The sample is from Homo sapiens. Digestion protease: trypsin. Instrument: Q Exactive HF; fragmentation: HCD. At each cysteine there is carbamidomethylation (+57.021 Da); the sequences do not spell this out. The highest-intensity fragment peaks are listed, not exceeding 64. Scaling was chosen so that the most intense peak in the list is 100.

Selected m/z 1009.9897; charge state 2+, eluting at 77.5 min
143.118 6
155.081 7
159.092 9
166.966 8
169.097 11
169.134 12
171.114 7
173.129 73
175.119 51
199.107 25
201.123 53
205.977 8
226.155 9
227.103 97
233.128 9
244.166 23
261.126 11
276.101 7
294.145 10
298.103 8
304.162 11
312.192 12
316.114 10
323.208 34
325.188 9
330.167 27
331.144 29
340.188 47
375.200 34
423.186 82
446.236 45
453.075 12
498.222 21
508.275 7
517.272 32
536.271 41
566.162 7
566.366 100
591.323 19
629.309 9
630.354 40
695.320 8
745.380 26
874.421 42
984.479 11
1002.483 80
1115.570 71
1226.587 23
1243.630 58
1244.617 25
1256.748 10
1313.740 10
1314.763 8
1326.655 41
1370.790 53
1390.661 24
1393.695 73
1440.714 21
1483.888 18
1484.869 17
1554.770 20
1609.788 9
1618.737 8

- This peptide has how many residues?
  Residue count: 18.

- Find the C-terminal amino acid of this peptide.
  Arginine (R).

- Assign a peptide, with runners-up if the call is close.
  SLEADLM[+15.9949]QLQEDLAAAER
Confidence in the match: 99%

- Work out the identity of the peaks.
  175.119 -> y1, 304.162 -> y2, 375.200 -> y3, 446.236 -> y4, 517.272 -> y5, 630.354 -> y6, 745.380 -> y7, 874.421 -> y8, 1002.483 -> y9, 1115.570 -> y10, 1243.630 -> y11, 1390.661 -> y12, 201.123 -> b2, 330.167 -> b3, 629.309 -> b6, 984.479 -> y9-H2O, 1226.587 -> y11-NH3, 1326.655 -> y12-CH4SO, 1554.770 -> y14-CH4SO, 498.222 -> b5-H2O, 173.129 -> a2, 261.126 -> int(LM[+15.9949]), 276.101 -> int(M[+15.9949]Q), 298.103 -> int(EAD-H2O), 316.114 -> int(EAD)

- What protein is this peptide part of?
  Myosin-11 (MYH11, P35749), residues 1684 to 1701.

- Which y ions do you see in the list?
  y1, y2, y3, y4, y5, y6, y7, y8, y9, y10, y11 and y12.

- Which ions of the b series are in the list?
  b2, b3 and b6.

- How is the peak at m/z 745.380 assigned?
  The m/z 745.380 peak is y7, meaning the last 7 residues (DLAAAER), charge 1+.